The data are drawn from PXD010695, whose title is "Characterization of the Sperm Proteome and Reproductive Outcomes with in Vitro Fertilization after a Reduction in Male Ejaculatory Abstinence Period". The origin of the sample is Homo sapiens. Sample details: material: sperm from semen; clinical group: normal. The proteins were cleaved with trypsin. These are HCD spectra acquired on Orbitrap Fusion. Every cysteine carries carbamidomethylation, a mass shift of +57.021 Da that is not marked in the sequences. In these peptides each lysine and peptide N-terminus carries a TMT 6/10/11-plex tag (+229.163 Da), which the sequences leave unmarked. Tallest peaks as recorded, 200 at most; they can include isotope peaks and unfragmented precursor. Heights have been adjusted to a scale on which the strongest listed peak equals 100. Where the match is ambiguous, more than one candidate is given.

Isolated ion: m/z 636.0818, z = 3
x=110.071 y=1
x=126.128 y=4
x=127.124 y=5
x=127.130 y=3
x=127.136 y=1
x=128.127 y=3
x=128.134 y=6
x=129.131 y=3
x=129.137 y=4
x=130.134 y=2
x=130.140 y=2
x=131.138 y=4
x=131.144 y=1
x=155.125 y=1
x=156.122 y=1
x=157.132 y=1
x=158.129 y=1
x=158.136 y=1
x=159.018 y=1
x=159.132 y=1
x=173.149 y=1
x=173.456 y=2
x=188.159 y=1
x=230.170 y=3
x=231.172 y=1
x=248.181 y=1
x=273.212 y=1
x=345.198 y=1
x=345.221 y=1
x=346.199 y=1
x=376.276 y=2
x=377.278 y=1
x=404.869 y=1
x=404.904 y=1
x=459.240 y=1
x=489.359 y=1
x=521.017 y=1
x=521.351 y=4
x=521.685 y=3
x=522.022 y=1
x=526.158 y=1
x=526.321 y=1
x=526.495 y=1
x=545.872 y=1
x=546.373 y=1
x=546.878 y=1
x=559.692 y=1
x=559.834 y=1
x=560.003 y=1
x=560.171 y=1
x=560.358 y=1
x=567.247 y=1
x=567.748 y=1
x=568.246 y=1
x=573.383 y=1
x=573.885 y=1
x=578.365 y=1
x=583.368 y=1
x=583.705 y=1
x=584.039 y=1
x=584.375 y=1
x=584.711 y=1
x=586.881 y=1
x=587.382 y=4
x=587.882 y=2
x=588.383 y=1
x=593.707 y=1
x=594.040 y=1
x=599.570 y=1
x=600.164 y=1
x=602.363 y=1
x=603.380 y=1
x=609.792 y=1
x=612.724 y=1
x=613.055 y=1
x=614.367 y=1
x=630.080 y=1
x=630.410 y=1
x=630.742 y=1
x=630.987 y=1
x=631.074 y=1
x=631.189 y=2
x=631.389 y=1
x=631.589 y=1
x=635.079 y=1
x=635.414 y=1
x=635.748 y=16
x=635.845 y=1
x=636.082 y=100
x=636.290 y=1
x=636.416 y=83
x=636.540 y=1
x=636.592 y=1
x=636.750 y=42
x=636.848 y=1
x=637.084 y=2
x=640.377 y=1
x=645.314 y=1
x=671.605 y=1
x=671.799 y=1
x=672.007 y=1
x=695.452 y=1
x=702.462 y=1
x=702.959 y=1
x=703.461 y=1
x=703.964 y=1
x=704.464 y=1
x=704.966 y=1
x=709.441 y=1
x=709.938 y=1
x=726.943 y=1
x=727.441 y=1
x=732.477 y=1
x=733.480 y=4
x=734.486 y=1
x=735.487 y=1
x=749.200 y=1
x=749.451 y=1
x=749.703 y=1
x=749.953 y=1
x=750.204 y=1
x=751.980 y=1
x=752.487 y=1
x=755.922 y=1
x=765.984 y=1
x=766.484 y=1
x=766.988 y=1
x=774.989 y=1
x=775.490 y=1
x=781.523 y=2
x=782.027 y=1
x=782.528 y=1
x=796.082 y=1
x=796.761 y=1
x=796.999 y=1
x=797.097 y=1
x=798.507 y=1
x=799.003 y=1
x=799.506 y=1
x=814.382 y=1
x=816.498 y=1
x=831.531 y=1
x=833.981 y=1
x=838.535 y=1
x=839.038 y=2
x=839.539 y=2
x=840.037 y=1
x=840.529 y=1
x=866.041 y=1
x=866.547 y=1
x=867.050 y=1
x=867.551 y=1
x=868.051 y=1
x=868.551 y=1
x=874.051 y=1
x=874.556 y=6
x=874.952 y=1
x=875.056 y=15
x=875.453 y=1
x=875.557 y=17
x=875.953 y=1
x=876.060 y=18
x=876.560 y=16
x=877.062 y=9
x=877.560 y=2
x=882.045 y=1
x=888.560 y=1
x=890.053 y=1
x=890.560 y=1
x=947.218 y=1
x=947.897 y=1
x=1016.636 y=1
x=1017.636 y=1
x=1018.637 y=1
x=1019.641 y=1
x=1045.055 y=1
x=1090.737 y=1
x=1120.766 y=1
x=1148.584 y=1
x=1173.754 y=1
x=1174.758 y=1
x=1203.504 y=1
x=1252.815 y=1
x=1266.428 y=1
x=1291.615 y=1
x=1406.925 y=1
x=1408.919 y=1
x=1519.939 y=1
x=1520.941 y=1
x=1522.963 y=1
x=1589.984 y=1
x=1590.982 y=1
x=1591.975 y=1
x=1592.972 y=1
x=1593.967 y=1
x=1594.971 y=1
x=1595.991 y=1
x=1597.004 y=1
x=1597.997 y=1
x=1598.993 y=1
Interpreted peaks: [(636.082, "p+++"), (636.416, "p+++ isotope"), (636.750, "p+++ 2nd isotope"), (128.134, "reporter ion"), (127.124, "reporter ion"), (126.128, "reporter ion"), (733.480, "y4+"), (129.137, "reporter ion"), (131.138, "reporter ion"), (521.351, "y7+++"), (587.382, "b4++"), (128.127, "reporter ion"), (230.170, "tag ion"), (127.130, "reporter ion"), (129.131, "reporter ion"), (521.685, "y7+++ isotope"), (130.140, "reporter ion"), (376.276, "y1+"), (130.134, "reporter ion"), (587.882, "b4++ isotope"), (637.084, "p+++ 3rd isotope"), (781.523, "y7++"), (734.486, "y4+ isotope"), (782.027, "y7++ isotope"), (345.198, "b1+"), (630.410, "p-H2O+++ isotope"), (765.984, "b7++"), (522.022, "y7+++ 2nd isotope"), (630.080, "p-H2O+++"), (766.484, "b7++ isotope"), (709.441, "b6++"), (489.359, "y2+"), (630.742, "p-H2O+++ 2nd isotope"), (782.528, "y7++ 2nd isotope"), (588.383, "b4++ 2nd isotope"), (766.988, "b7++ 2nd isotope"), (709.938, "b6++ isotope"), (631.074, "p-H2O+++ 3rd isotope"), (545.872, "y5++"), (816.498, "b3+"), (231.172, "tag ion isotope"), (1090.737, "y5+"), (131.144, "reporter ion"), (346.199, "b1+ isotope"), (459.240, "b2+"), (735.487, "y4+ 2nd isotope"), (1173.754, "b4+"), (127.136, "reporter ion"), (546.878, "y5++ 2nd isotope"), (377.278, "y1+ isotope"), (546.373, "y5++ isotope"), (1174.758, "b4+ isotope")]
Plausible peptides: {"DNKKPFIK": 0.99}
Mods: only the fixed ones | Chemical formula: C78[13C]16H156N16[15N]4O20 | Calculated mass: 1905.2223 Da | Precursor mass error: +0.7 ppm | From protein: Short-chain specific acyl-CoA dehydrogenase, mitochondrial (ACADS, P16219) | Residues: 336-343 | Residues whose order the peaks leave open: P5-F6